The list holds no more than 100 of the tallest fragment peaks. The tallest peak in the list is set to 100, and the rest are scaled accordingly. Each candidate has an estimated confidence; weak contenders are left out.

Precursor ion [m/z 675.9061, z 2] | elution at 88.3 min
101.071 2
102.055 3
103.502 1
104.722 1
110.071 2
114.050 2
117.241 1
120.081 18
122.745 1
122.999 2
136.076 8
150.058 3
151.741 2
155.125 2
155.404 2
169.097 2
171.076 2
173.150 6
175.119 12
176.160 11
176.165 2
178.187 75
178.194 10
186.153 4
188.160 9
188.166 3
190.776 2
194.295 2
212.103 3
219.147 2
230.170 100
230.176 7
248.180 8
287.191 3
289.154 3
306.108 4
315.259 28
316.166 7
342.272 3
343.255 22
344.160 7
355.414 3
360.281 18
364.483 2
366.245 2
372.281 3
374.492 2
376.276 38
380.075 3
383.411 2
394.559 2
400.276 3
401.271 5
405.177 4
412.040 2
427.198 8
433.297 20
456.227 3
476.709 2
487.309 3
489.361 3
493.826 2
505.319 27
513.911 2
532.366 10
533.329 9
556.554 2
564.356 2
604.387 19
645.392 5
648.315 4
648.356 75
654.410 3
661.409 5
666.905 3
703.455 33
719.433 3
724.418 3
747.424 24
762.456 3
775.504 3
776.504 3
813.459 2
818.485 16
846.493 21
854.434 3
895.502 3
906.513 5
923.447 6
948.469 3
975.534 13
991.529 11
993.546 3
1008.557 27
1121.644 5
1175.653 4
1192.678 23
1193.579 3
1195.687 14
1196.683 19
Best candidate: (+229.16)-IW(+3.99)DVVEK(+229.16)
Conf.: highly likely, 90%
Modified residues: a TMT 6/10/11-plex tag on the N-terminus, oxidation to kynurenine on W2 and a TMT 6/10/11-plex tag on K7
Calculated monoisotopic mass: 1349.7960 Da
Precursor mass error: +1.2 ppm
Matched intensity: 51%
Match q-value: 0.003
Neutral mass: 1349.798 Da
Labelled peaks: {"376.276": "y1 +K(+229.16)", "505.319": "y2 +E", "604.387": "y3 +V", "703.455": "y4 +V", "818.485": "y5 +D", "1008.557": "y6 +W(+3.99)", "343.255": "b1 +(+229.16)-I", "533.329": "b2 +W(+3.99)", "648.356": "b3 +D", "747.424": "b4 +V", "846.493": "b5 +V", "975.534": "b6 +E", "487.309": "y2-H2O", "991.529": "y6-NH3", "315.259": "a1", "719.433": "a4", "666.905": "prec-H2O(2+)", "405.177": "W(+3.99)DV internal", "102.055": "immonium E", "230.170": "whole tag"}

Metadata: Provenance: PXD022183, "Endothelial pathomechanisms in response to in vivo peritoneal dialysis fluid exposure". The material is from Homo sapiens. The protein sample was treated with trypsin for digestion. Precursors were fragmented using HCD; instrument: Q Exactive.